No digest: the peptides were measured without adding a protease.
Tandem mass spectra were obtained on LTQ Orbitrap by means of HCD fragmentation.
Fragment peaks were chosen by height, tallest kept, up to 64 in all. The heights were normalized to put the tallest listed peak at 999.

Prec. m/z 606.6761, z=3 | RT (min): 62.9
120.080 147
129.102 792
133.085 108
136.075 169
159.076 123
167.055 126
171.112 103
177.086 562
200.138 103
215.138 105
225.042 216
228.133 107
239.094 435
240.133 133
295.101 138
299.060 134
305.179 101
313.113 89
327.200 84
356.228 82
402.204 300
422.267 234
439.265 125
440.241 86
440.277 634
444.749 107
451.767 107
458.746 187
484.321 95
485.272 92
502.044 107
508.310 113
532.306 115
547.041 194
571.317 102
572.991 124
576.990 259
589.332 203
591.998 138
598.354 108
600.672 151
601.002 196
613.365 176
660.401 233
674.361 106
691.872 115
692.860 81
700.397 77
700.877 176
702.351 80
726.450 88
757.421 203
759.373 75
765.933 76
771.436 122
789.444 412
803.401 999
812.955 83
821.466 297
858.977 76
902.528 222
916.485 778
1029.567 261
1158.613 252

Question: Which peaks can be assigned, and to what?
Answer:
m/z 120.080: immonium F
m/z 159.076: y2-H2O
m/z 171.112: a2
m/z 177.086: y2
m/z 200.138: int NL-CO
m/z 228.133: int NL
m/z 305.179: y3
m/z 356.228: int KNL
m/z 402.204: b7++
m/z 451.767: y8++
m/z 458.746: b8++
m/z 484.321: int KNLK
m/z 485.272: int IEKN
m/z 508.310: y9++
m/z 532.306: y5
m/z 572.991: y15+++
m/z 600.672: precursor-H2O+++
m/z 601.002: precursor-NH3+++
m/z 660.401: y6
m/z 674.361: b6
m/z 691.872: b12-H2O++
m/z 700.877: b12++
m/z 702.351: int PTRFAE
m/z 757.421: b13++
m/z 771.436: y7-H2O
m/z 789.444: y7
m/z 803.401: b7
m/z 812.955: b14-NH3++
m/z 821.466: b14++
m/z 858.977: y15++
m/z 902.528: y8
m/z 916.485: b8
m/z 1029.567: b9
m/z 1158.613: b10

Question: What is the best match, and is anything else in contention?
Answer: TPTRFAEIIEKNLKSA
Confidence: 0.99